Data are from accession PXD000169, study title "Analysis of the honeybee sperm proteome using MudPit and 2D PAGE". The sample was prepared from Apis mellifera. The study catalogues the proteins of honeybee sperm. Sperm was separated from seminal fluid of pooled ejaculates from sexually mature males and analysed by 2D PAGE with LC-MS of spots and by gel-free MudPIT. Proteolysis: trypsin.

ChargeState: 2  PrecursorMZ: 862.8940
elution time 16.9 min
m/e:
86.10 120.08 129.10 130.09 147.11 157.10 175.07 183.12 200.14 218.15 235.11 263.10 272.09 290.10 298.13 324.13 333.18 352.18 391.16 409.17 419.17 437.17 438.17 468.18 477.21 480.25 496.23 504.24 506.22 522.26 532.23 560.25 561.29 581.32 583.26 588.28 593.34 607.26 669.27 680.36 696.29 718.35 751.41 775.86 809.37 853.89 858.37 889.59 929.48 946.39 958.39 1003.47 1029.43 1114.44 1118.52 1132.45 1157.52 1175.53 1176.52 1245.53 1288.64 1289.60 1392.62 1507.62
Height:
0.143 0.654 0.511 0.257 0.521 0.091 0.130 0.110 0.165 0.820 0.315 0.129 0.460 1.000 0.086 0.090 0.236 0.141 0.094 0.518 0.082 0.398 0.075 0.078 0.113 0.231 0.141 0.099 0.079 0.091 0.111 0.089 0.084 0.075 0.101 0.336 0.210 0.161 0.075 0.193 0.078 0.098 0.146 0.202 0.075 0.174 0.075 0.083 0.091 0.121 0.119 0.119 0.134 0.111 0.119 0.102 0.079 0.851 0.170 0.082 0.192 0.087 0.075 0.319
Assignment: SSDFIGDDHASIFDAK (confidence 0.99)
Modifications: none
Formula: C75H109N19O28
Precursor mass error: +2.6 ppm
Bonds covered: 13 of 15
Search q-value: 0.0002
Source protein: Glyceraldehyde-3-phosphate dehydrogenase (410122, A0A088AHC8)
Protein positions: 280-295
Neutral mass: 1723.773 Da
Peptide ends: one end was not made by the enzyme
Stretches of unproven order: D8-H9
Fragment matches: 86.10 imm. L/I, 120.08 imm. F, 129.10 y1-18, 130.09 y1-17, 147.11 y1, 175.07 b2, 200.14 y2-18, 218.15 y2, 235.11 int DF-28, 263.10 int DF, 272.09 b3-18, 290.10 b3, 324.13 int DHA, 333.18 y3, 409.17 a4, 419.17 b4-18, 437.17 b4, 438.17 b4 isotope, 480.25 y4, 532.23 b5-18, 588.28 y11^2+, 593.34 y5, 607.26 b6, 680.36 y6, 718.35 y13^2+, 751.41 y7, 775.86 y14^2+, 853.89 prec-18^2+, 1003.47 y9, 1114.44 b11-18, 1118.52 y10, 1132.45 b11, 1157.52 y11-18, 1175.53 y11, 1176.52 y11 isotope, 1245.53 b12, 1288.64 y12, 1392.62 b13, 1507.62 b14